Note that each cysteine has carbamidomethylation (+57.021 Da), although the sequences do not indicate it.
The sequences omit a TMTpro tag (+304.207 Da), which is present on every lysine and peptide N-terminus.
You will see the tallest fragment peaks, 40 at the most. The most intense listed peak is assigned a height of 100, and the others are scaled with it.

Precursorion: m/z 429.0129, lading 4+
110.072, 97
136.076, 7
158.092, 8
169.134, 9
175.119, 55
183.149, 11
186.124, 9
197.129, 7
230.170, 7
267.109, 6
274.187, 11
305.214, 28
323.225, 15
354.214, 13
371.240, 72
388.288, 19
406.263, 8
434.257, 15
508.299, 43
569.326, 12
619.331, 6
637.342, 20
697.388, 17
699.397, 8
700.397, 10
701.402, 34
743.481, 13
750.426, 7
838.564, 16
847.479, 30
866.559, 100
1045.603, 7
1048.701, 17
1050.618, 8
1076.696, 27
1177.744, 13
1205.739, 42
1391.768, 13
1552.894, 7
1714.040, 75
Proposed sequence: EKPIEHPVR (99%)
Modifications: only the fixed ones | Formula: C65[13C]14H131N17[15N]4O20 | Error: -0.3 ppm | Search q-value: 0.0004 | Residues the ladder does not order: none
Peak labels:
* 110.072 = H immonium
* 158.092 = y1-NH3+
* 169.134 = internal-PV-CO
* 175.119 = y1+
* 186.124 = y3++
* 197.129 = internal-PV
* 267.109 = internal-EH
* 274.187 = y2+
* 305.214 = cleaved tag
* 354.214 = y3-NH3+
* 371.240 = y3+
* 406.263 = a1+
* 434.257 = b1+
* 508.299 = y4+
* 619.331 = y5-H2O+
* 637.342 = y5+
* 750.426 = y6+
* 838.564 = a2+
* 847.479 = y7+
* 866.559 = b2+
* 1048.701 = a4+
* 1076.696 = b4+
* 1177.744 = a5+
* 1205.739 = b5+

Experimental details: The sample comes from Python bivittatus. Conditions of this sample: material: heart ventricle tissue; mixed: pooled feeding timepoints (TMT multiplex). Cleavage enzyme: trypsin. Acquired on Q Exactive HF-X. Fragment peaks have been charge-reduced to 1+ wherever their charge could be determined.